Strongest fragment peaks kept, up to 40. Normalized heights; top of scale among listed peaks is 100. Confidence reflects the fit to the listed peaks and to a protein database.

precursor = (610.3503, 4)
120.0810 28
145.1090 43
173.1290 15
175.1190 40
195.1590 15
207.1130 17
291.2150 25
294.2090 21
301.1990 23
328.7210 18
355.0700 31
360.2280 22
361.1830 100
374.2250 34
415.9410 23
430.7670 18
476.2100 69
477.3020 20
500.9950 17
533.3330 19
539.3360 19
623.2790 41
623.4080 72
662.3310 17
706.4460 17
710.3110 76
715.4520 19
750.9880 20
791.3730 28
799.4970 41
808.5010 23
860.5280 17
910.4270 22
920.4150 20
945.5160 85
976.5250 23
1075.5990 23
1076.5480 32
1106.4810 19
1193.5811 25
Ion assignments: y3 (361.1830), y6 (710.3110), b7^2 (623.4080), y4 (476.2100), tag ion (145.1090), y5 (623.2790), b11-H2O^2 (799.4970), y1 (175.1190), b4^2 (374.2250), Imm-F (120.0810), y11 (1193.5811), b11^2 (808.5010), b7^3 (415.9410), y8 (910.4270), b3^2 (294.2090), b9^3 (477.3020), b9^2 (715.4520), b11^3 (539.3360), b5^2 (430.7670), b9-H2O^2 (706.4460), b5 (860.5280)
Shortlist:
- [iTRAQ4plex]-K[iTRAQ4plex]VAC[Carbamidomethyl]LIK[iTRAQ4plex]PSVSISFN[Deamidated]GER	99%
Modified residues: an iTRAQ 4-plex tag on the N-terminus, an iTRAQ 4-plex tag on K1, carbamidomethylation on C4, an iTRAQ 4-plex tag on K7 and deamidation on N15; Theoretical neutral mass: 2437.3728 Da; Intensity explained: 62%; Bond coverage: 12 of 17; Order taken from the database: K1-A3, I6-K7, P8-S9, G16-E17

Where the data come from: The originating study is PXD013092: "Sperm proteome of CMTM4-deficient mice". Sample origin: Mus musculus. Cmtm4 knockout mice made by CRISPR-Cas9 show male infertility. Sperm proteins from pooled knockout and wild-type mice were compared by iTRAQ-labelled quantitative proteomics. Experimental condition: material: sperm; itraq mix: Cmtm4 knockout and wild type. Peptides were produced with trypsin as the protease. The instrument in this experiment was Q Exactive.